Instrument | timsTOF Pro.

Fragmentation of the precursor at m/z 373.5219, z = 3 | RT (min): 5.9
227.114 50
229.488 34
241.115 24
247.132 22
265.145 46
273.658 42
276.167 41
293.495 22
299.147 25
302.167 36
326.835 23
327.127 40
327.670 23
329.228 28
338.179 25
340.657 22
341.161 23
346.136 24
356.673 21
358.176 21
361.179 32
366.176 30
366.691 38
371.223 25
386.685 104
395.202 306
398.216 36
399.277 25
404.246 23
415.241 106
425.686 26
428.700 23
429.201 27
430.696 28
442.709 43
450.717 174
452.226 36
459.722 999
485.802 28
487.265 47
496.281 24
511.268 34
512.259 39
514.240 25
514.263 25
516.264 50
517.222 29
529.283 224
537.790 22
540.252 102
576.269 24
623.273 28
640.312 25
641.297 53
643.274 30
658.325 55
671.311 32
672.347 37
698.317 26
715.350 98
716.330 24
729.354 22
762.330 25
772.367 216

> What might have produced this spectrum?
1. SIEGGENRTR, 99%

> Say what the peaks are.
y8^2 at 459.722, y7^2 at 395.202, y4-NH3 at 529.283, y7-NH3 at 772.367, y8-H2O^2 at 450.717, y3-NH3 at 415.241, y7-NH3^2 at 386.685, y6-NH3 at 715.350, y5-NH3 at 658.325, y9^2 at 516.264, y4-NH3^2 at 265.145, y4^2 at 273.658, y2 at 276.167, y6^2 at 366.691, a3 at 302.167, y5^2 at 338.179, y6-NH3^2 at 358.176